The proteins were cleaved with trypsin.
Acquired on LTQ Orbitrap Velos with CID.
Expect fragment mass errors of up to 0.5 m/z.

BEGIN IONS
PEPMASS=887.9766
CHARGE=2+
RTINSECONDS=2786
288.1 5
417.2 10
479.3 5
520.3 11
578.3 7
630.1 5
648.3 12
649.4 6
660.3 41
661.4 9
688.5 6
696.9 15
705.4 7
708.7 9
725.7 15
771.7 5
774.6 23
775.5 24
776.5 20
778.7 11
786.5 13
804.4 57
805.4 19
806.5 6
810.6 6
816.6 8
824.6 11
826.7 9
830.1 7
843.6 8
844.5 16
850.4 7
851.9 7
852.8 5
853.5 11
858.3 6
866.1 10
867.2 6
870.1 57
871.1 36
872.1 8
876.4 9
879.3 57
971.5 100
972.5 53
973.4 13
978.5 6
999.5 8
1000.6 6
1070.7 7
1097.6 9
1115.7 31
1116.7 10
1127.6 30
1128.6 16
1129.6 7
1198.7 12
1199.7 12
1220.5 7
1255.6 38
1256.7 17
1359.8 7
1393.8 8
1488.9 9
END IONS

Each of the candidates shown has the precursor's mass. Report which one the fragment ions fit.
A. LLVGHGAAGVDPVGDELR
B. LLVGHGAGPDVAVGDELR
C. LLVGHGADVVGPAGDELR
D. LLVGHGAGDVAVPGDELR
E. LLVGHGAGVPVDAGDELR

LLVGHGAGVPVDAGDELR, listed as E. Ion matches (b and y): 13 for A, 15 for B, 12 for C, 12 for D and 18 for E.

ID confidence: very high, 99%
Fragment annotation: 288.1: y2 | 417.2: y3 | 520.3: b5 | 648.3: b7 | 649.4: b7 13C | 660.3: y6 | 661.4: y6 13C | 696.9: y14++ | 705.4: b8 | 725.7: y15++ | 775.5: y7 | 786.5: b9-H2O | 804.4: b9 | 805.4: b9 13C | 879.3: prec-H2O++ | 971.5: y9 | 972.5: y9 13C | 1070.7: y10 | 1097.6: b12-H2O | 1115.7: b12 | 1116.7: b12 13C | 1127.6: y11 | 1128.6: y11 13C | 1198.7: y12 | 1199.7: y12 13C | 1255.6: y13 | 1256.7: y13 13C